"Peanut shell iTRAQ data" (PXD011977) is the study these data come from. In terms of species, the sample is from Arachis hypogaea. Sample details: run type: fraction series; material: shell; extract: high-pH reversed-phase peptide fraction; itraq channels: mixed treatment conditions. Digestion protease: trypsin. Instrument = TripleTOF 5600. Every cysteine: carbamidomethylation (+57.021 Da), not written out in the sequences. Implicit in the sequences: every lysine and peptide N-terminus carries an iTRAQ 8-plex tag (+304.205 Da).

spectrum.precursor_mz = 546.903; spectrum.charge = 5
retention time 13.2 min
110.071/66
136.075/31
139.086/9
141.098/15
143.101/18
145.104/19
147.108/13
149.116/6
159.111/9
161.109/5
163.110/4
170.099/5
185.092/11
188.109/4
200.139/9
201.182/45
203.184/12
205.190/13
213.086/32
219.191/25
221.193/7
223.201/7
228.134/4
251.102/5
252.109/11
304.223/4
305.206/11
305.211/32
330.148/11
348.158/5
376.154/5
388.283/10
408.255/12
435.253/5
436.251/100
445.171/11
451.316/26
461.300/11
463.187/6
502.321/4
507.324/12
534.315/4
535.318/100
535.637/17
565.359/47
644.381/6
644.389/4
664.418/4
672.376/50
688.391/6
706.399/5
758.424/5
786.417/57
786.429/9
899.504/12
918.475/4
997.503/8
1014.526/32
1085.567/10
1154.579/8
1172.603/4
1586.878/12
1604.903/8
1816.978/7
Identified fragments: 535.318 = b(2), 436.251 = b(1), 110.071 = H immonium, 672.376 = b(3), 565.359 = y(2), 213.086 = int PD, 305.211 = cleaved tag, 1014.526 = b(6), 136.075 = Y immonium, 451.316 = y(1), 535.637 = b(9)^3, 899.504 = b(5), 507.324 = a(2), 1586.878 = b(9)-18, 408.255 = a(1), 185.092 = int PD-28, 252.109 = int HN, 1085.567 = b(7), 786.429 = b(4), 200.139 = int NI-28, 1154.579 = b(8)-18, 1604.903 = b(9), 997.503 = b(6)-17, 1816.978 = b(11), 758.424 = a(4), 706.399 = int DASK, 251.102 = int YS, 1172.603 = b(8), 228.134 = int NI, 644.389 = a(3)
Ranked matches:
1) MVHNIDASKPDYSVNK, 99%
Modified residues: only the fixed ones | Elemental formula: C99[13C]21H196N31[15N]3O35S | Calculated mass: 2729.4939 Da | Share of listed intensity explained: 64% | Cleavages seen: 12 of 15 | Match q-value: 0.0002 | Neutral mass: 2729.479 Da